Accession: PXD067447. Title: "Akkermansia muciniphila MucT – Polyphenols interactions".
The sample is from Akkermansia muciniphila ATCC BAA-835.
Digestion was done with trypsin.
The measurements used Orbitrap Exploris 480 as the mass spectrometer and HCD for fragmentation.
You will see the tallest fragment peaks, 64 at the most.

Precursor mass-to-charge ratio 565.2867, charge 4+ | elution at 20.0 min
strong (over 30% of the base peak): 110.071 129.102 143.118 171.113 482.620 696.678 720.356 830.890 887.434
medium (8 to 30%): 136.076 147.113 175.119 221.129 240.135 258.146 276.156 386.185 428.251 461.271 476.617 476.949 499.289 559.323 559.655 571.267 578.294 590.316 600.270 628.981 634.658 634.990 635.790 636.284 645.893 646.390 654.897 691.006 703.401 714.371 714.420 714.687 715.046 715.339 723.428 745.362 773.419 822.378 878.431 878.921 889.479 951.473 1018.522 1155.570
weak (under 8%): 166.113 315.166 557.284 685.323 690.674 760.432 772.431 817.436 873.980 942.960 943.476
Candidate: VAGEKLGNGNYHEWIEGKEK, near certain, 99%
Modifications: none
Molecular formula: C100H152N28O32
Monoisotopic mass: 2257.1127 Da
Precursor mass error: +2.2 ppm
Explained intensity: 62%
Cleavages seen: 14 of 19
Protein's organism: Akkermansia muciniphila
Precursor neutral mass: 2257.118 Da
Order not shown by the fragments: G3-E4, G7-N8, G9-Y11, G17-K18
Interpreted peaks:
147.113 → y_1
276.156 → y_2
461.271 → y_4
590.316 → y_5
703.401 → y_6
889.479 → y_7
1018.522 → y_8
578.294 → y_9++
745.362 → y_12++
830.890 → y_14++
887.434 → y_15++
951.473 → y_16++
634.658 → y_16+++
696.678 → y_18+++
720.356 → y_19+++
171.113 → b_2
685.323 → b_13++
129.102 → y_1-H2O
258.146 → y_2-H2O
822.378 → y_14-NH3++
878.431 → y_15-H2O++
878.921 → y_15-NH3++
942.960 → y_16-NH3++
143.118 → a_2
315.166 → internal-GEK
428.251 → internal-GEKL
110.071 → imm. H
136.076 → imm. Y
634.990 → y_16+++ iso1